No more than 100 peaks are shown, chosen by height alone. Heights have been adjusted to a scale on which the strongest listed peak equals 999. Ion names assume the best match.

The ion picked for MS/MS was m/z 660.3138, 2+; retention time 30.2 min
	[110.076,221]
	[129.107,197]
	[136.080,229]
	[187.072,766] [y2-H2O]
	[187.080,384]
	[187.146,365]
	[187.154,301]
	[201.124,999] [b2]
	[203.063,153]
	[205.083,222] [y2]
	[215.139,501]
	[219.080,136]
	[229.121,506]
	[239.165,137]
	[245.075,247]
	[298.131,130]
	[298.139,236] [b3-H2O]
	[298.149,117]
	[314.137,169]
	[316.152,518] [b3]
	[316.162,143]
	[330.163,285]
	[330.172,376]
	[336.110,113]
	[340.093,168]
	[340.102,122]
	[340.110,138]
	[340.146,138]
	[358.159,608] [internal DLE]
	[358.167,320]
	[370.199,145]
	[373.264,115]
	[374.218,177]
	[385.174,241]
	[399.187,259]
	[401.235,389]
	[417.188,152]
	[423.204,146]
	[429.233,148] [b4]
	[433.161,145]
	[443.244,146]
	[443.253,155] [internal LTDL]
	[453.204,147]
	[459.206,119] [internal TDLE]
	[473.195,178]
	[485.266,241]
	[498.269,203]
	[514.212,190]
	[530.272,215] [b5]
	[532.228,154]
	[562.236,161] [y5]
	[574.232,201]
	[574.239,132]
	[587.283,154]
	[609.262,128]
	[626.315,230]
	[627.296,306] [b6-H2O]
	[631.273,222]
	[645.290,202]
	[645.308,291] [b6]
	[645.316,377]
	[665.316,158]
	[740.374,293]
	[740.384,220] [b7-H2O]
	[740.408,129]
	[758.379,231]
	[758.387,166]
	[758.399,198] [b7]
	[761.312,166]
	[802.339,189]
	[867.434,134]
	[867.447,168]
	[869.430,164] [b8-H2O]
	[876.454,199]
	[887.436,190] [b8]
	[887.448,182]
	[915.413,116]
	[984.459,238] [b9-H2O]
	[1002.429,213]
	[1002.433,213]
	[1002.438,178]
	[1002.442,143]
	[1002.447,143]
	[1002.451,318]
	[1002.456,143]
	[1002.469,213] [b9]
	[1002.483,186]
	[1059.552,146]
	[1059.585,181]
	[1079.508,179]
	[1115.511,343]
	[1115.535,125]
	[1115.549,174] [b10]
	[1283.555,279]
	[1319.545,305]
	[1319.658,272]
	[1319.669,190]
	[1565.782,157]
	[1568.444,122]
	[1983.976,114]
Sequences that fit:
#1 LSDLTDLEDIEG - 0.99
PTMs: none
Formula: C55H90N12O25
Theoretical neutral mass: 1318.6140 Da
Precursor mass error: -0.7 ppm
Explained intensity: 27%
Bond coverage: 9 of 11
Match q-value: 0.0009
Protein match: E3 ubiquitin-protein ligase rififylin (RFFL, Q8WZ73)
Protein positions: 241-252
Protein's organism: Homo sapiens
Measured neutral mass: 1318.613 Da
Stretches of unproven order: L1-S2, E11-G12

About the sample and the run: The sample was obtained from Homo sapiens. Sample conditions: run type: fraction series; strain: IHW09084; material: HLA-homozygous B lymphoblastoid cells; medium: RPMI with 15% fetal bovine serum and sodium pyruvate; extract: HLA-DQ-bound peptides (SPVL3 antibody affinity eluate); fraction: RP-HPLC fraction 23. Protease: none. Measured on TripleTOF 5600.